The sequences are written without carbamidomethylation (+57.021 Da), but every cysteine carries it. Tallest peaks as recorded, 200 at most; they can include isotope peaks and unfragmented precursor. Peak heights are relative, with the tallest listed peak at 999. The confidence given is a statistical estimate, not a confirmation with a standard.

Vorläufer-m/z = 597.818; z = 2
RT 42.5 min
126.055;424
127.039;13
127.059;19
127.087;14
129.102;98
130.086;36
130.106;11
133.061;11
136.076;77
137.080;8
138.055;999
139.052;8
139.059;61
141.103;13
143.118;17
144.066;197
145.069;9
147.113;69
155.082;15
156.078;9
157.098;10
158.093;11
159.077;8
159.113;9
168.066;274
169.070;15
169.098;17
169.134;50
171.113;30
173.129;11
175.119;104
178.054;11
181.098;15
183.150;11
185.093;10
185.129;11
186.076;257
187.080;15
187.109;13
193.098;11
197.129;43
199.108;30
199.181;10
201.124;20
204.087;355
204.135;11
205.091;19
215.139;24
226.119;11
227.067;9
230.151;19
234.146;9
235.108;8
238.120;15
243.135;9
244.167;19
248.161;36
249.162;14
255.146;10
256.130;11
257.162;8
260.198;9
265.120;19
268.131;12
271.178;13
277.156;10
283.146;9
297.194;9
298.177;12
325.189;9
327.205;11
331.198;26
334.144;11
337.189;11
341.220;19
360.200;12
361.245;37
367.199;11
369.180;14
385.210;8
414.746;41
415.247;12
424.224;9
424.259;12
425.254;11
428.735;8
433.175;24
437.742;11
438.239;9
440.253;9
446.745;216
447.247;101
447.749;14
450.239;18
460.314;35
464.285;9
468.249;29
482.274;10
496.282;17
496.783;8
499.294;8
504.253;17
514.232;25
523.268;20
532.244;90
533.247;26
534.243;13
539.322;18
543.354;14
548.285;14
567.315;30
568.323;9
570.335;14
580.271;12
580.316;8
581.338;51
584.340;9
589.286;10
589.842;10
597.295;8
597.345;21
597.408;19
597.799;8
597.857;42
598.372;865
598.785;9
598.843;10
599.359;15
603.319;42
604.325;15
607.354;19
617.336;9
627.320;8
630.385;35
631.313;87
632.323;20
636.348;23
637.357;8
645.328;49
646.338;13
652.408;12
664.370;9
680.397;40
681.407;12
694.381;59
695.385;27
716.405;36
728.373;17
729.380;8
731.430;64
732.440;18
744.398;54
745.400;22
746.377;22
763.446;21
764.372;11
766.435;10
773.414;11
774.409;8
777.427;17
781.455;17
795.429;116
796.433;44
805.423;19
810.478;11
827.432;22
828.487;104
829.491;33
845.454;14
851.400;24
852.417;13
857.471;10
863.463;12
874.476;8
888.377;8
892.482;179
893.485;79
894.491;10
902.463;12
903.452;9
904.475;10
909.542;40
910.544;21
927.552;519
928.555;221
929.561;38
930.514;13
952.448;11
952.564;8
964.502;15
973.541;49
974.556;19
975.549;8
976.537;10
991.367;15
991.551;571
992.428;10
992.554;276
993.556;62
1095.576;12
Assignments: 147.113 -> y1 +K, 248.161 -> y2 +T, 361.245 -> y3 +L, 460.314 -> y4 +V, 607.354 -> y5 +M(+15.99), 694.381 -> y6 +S, 795.429 -> y7 +T, 892.482 -> y8 +P, 446.745 -> y8++, 197.129 -> b2 +VP, 298.177 -> b3 +T, 532.244 -> b5 +SM(+15.99), 631.313 -> b6 +V, 744.398 -> b7 +L, 129.102 -> y1-H2O, 130.086 -> y1-NH3, 230.151 -> y2-H2O, 543.354 -> y5-CH4SO, 630.385 -> y6-CH4SO, 731.430 -> y7-CH4SO, 828.487 -> y8-CH4SO, 414.746 -> y8-CH4SO++, 437.742 -> y8-H2O++, 367.199 -> b4-H2O, 468.249 -> b5-CH4SO, 514.232 -> b5-H2O, 567.315 -> b6-CH4SO, 680.397 -> b7-CH4SO, 827.432 -> b8-H2O, 169.134 -> a2, 504.253 -> a5, 603.319 -> a6, 716.405 -> a7, 138.055 -> ox HexNAc fragment, 144.066 -> ox HexNAc fragment, 168.066 -> ox HexNAc-2H2O, 186.076 -> ox HexNAc-H2O, 204.087 -> ox HexNAc, 496.282 -> Y0++, 991.551 -> Y0, 171.113 -> internal PT-CO, 181.098 -> internal PT-H2O, 199.108 -> internal PT, 215.139 -> internal LT, 334.144 -> internal SM(+15.99)V, 433.175 -> internal PTSM(+15.99), 645.328 -> internal PTSM(+15.99)VL, 130.106 -> y1-H2O M+1, 139.059 -> ox HexNAc fragment M+1, 145.069 -> ox HexNAc fragment M+1, 169.070 -> ox HexNAc-2H2O M+1, 187.080 -> ox HexNAc-H2O M+1, 205.091 -> ox HexNAc M+1, 249.162 -> y2 M+1, 415.247 -> y8-CH4SO++ M+1, 438.239 -> y8-H2O++ M+1, 447.247 -> y8++ M+1, 447.749 -> y8++ M+2, 496.783 -> Y0++ M+1, 533.247 -> b5 M+1, 568.323 -> b6-CH4SO M+1, 604.325 -> a6 M+1, 681.407 -> b7-CH4SO M+1, 695.385 -> y6 M+1, 732.440 -> y7-CH4SO M+1, 745.400 -> b7 M+1, 796.433 -> y7 M+1, 829.491 -> y8-CH4SO M+1, 893.485 -> y8 M+1, 894.491 -> y8 M+2, 992.554 -> Y0 M+1, 993.556 -> Y0 M+2
Suggested sequence: VPTSM(+15.99)VLTK with O-linked sugar of composition HexNAc1 (+203.079 Da); the site is not settled [0.90]

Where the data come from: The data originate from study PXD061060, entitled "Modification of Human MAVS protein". Species: Homo sapiens. The study maps succination sites on the human MAVS protein. MAVS was expressed in HEK293 cells, immunoprecipitated, gel-purified and digested with trypsin for LC-MS/MS identification of modified residues. HEK293 cells transfected with MAVS plasmid 24 h; MAVS immunoprecipitated, SDS-PAGE band excised, DTT/iodoacetamide, trypsin in-gel digestion; C18 nanoLC 85-min gradient, Ultimate 3000 coupled to Orbitrap Exploris 480. For digestion, trypsin was used. The spectra come from Orbitrap Exploris 480, and fragmentation was by HCD.